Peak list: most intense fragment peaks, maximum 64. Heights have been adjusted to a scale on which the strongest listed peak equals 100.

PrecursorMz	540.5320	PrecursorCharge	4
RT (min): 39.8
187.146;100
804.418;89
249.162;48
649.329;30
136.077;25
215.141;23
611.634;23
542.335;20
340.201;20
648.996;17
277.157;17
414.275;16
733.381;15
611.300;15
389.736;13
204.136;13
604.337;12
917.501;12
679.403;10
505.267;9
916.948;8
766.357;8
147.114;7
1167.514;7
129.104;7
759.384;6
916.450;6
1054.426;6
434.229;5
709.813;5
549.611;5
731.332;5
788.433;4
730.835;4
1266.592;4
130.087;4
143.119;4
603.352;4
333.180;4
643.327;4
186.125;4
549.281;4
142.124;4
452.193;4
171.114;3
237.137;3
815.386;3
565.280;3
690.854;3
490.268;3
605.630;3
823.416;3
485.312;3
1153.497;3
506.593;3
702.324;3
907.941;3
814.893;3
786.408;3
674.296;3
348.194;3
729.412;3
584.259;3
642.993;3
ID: TIIGEGAHNQGTSDVHGAPLGK, probability 99%
Mods: none; Chemical formula: C91H147N29O32; Theoretical neutral mass: 2158.0767 Da; Mass error: +10.3 ppm; Intensity explained: 52%; Bond coverage: 12 of 21; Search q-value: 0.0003; Measured neutral mass: 2158.099 Da
Labelled peaks:
187.146;100 <a2+>
804.418;89 <n/a>
249.162;48 <n/a>
649.329;30 <y20+++ 13C>
136.077;25 <n/a>
215.141;23 <b2+>
611.634;23 <y19+++ 13C>
542.335;20 <y6+>
340.201;20 <y7++>
648.996;17 <y20+++>
277.157;17 <n/a>
414.275;16 <y4+>
733.381;15 <n/a>
611.300;15 <y19+++>
389.736;13 <y8++>
204.136;13 <y2+>
604.337;12 <n/a>
917.501;12 <n/a>
679.403;10 <n/a>
505.267;9 <n/a>
916.948;8 <y19++ 13C>
766.357;8 <n/a>
147.114;7 <y1+>
1167.514;7 <n/a>
129.104;7 <y1-H2O+>
759.384;6 <y15++>
916.450;6 <y19++>
1054.426;6 <n/a>
434.229;5 <n/a>
709.813;5 <n/a>
549.611;5 <y17+++ 13C>
731.332;5 <n/a>
788.433;4 <n/a>
730.835;4 <n/a>
1266.592;4 <n/a>
130.087;4 <y1-NH3+>
143.119;4 <int. IG-CO>
603.352;4 <n/a>
333.180;4 <n/a>
643.327;4 <n/a>
186.125;4 <y2-H2O+>
549.281;4 <y17+++>
142.124;4 <n/a>
452.193;4 <n/a>
171.114;3 <int. IG>
237.137;3 <int. VH>
815.386;3 <n/a>
565.280;3 <n/a>
690.854;3 <y14++>
490.268;3 <n/a>
605.630;3 <n/a>
823.416;3 <y17++>
485.312;3 <y5+>
1153.497;3 <n/a>
506.593;3 <y15+++>
702.324;3 <n/a>
907.941;3 <y19-NH3++>
814.893;3 <y17-NH3++>
786.408;3 <n/a>
674.296;3 <n/a>
348.194;3 <n/a>
729.412;3 <n/a>
584.259;3 <n/a>
642.993;3 <n/a>

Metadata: Proteins were subjected to digestion with trypsin. Spectra from Orbitrap Fusion Lumos, fragmentation method HCD.